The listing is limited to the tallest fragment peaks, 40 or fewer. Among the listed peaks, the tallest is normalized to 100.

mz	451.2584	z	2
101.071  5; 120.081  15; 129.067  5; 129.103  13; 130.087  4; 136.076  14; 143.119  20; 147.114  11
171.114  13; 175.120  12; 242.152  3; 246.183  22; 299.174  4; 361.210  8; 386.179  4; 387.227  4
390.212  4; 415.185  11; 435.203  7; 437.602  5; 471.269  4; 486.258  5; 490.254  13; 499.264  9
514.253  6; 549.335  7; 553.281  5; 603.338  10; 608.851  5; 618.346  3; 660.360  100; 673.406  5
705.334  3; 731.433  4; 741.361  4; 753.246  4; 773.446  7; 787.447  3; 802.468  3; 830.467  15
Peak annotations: 147.114 = y1 +K | 246.183 = y2 +V | 361.210 = y3 +D | 490.254 = y4 +E | 603.338 = y5 +I | 660.360 = y6 +G | 773.446 = y7 +I | 387.227 = y7^2 | 830.467 = y8 +G | 129.067 = b2 +AG | 242.152 = b3 +I | 299.174 = b4 +G | 129.103 = y1-H2O | 130.087 = y1-NH3 | 101.071 = a2 | 143.119 = internal-GI-CO | 171.114 = internal-GI | 415.185 = internal-GIED
First choice: AGIGIEDVK (99%)
PTMs: none; Calculated monoisotopic mass: 900.4916 Da; Error: +11.7 ppm; Matched intensity: 67%; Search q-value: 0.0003; Source protein: acetyl-CoA C-acetyltransferase (DEACI_1776, A0A8S0VWQ8); Organism: Acididesulfobacillus acetoxydans

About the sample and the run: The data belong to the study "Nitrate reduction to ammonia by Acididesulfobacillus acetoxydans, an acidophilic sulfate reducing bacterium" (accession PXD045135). Sample: Acididesulfobacillus acetoxydans. The sample: strain: DSM 29876; material: cells; medium: anoxic basal medium with glycerol and yeast extract; time: mid-exponential phase; treatment: sulfate as electron acceptor (20 mM sulfate). Proteins were subjected to digestion with trypsin. Instrument: Orbitrap Exploris 480, HCD.